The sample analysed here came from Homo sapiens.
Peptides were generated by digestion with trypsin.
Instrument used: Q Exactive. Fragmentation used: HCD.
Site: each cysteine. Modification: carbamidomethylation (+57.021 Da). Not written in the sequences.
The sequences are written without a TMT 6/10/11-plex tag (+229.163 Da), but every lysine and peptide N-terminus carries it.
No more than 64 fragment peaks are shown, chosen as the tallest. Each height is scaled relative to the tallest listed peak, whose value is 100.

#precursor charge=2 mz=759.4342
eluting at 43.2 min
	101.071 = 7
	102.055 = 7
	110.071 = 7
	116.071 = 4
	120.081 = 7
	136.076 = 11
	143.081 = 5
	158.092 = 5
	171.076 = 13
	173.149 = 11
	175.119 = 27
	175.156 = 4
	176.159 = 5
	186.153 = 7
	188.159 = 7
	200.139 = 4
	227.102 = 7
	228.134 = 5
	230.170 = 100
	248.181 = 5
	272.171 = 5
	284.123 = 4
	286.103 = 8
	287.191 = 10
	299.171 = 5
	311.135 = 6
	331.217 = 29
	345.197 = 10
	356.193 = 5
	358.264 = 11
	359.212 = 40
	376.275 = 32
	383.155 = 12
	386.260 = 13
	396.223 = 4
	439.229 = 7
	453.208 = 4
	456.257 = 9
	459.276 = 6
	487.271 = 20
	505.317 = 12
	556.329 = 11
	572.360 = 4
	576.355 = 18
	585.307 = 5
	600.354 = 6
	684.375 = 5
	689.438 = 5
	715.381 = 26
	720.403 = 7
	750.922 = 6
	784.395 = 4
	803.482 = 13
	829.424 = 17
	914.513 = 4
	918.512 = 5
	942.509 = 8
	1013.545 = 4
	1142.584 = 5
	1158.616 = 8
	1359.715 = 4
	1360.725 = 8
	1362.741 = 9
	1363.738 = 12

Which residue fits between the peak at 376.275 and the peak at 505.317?
Measured gap 129.042 versus residue mass 129.043: a match to glutamate (E).

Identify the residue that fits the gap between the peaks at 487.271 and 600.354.
The spacing comes out at 113.083. That corresponds to leucine or isoleucine (L/I), residue mass 113.084.

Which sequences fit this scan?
{"EQLDNIAEK": 0.99}

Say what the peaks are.
101.071 is imm(Q) | 102.055 is imm(E) | 230.170 is intact tag | 299.171 is int NIA | 331.217 is a1 | 358.264 is y1-H2O | 359.212 is b1 | 376.275 is y1 | 459.276 is a2 | 487.271 is b2 | 505.317 is y2 | 572.360 is a3 | 576.355 is y3 | 600.354 is b3 | 689.438 is y4 | 715.381 is b4 | 750.922 is parent-NH3++ | 803.482 is y5 | 829.424 is b5 | 914.513 is a6 | 918.512 is y6 | 942.509 is b6 | 1013.545 is b7 | 1142.584 is b8

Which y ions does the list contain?
y1, y2, y3, y4, y5 and y6.

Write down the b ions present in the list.
b1, b2, b3, b4, b5, b6, b7 and b8.

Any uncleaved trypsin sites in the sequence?
Missed sites: 0.

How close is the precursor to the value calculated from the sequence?
Calculated m/z 759.4324 implies an error of +2.4 ppm.